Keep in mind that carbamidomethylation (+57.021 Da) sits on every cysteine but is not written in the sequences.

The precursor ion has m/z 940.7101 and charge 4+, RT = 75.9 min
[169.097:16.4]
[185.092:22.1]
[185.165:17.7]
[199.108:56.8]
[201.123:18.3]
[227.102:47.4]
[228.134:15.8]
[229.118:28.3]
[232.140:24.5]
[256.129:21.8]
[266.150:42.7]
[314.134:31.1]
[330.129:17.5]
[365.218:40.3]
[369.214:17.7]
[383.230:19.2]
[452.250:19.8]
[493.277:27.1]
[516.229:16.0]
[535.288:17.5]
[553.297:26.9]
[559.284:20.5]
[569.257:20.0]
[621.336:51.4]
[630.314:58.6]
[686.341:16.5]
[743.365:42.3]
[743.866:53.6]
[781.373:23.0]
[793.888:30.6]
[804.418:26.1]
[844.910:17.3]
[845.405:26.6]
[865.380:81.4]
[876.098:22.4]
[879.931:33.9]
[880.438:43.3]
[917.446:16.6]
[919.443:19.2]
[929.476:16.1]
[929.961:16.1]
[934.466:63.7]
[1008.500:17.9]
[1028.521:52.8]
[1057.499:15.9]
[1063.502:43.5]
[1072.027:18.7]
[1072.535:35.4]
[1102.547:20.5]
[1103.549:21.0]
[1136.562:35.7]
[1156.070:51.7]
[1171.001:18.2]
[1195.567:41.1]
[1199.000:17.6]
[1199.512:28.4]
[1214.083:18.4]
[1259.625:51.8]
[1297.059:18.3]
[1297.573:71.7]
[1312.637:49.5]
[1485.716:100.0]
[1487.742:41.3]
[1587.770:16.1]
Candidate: VEEASPPAVQQPTDPASPTVATTPEPVGSDAGDKNATK, 90%
Modified residues: none | Calculated mass: 3758.8123 Da | Cleavages seen: 17 of 37 | Protein: DNA (cytosine-5)-methyltransferase 3A (DNMT3A, Q9Y6K1) | Protein positions: 239-276 | Species: Homo sapiens | Measured neutral mass: 3758.811 Da | Residues the ladder does not order: V1-E2, E3-S5, P6-A8, P12-D14, P15-A16, P18-T19, A21-T22, P24-E25, P26-V27, G28-S29, A31-K38
Assigned peaks:
[169.097:16.4] ?
[185.092:22.1] ?
[185.165:17.7] ?
[199.108:56.8] ?
[201.123:18.3] a2
[227.102:47.4] ?
[228.134:15.8] ?
[229.118:28.3] b2
[232.140:24.5] ?
[256.129:21.8] internal ASP
[266.150:42.7] internal PPA
[314.134:31.1] internal PTD
[330.129:17.5] internal EEA
[365.218:40.3] internal PPAV
[369.214:17.7] internal PTVA
[383.230:19.2] ?
[452.250:19.8] ?
[493.277:27.1] internal PPAVQ
[516.229:16.0] b5
[535.288:17.5] ?
[553.297:26.9] internal PASPTV
[559.284:20.5] ?
[569.257:20.0] internal PTDPAS
[621.336:51.4] internal PPAVQQ
[630.314:58.6] y13^2
[686.341:16.5] ?
[743.365:42.3] y15^2
[743.866:53.6] y15^2 M+1
[781.373:23.0] b8
[793.888:30.6] y16^2
[804.418:26.1] y8
[844.910:17.3] ?
[845.405:26.6] ?
[865.380:81.4] ?
[876.098:22.4] ?
[879.931:33.9] y18^2
[880.438:43.3] b9
[917.446:16.6] ?
[919.443:19.2] y9
[929.476:16.1] y19^2
[929.961:16.1] ?
[934.466:63.7] ?
[1008.500:17.9] b10
[1028.521:52.8] y21^2
[1057.499:15.9] ?
[1063.502:43.5] y11
[1072.027:18.7] y22^2
[1072.535:35.4] y22^2 M+1
[1102.547:20.5] ?
[1103.549:21.0] ?
[1136.562:35.7] b11
[1156.070:51.7] y24^2
[1171.001:18.2] ?
[1195.567:41.1] ?
[1199.000:17.6] ?
[1199.512:28.4] ?
[1214.083:18.4] ?
[1259.625:51.8] y13
[1297.059:18.3] ?
[1297.573:71.7] ?
[1312.637:49.5] y27^2
[1485.716:100.0] y15
[1487.742:41.3] ?
[1587.770:16.1] ?

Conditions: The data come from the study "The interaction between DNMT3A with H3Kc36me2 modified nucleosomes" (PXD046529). Sample: Homo sapiens. Sample details: material: recombinant DNMT3A1 (1-427) in complex with H3Kc36me2 nucleosomes; treatment: EDC/sulfo-NHS cross-linking; extract: gel bands above DNMT3A1 1-427, tryptic digest. The digesting enzyme was trypsin. Run on Orbitrap Fusion Lumos.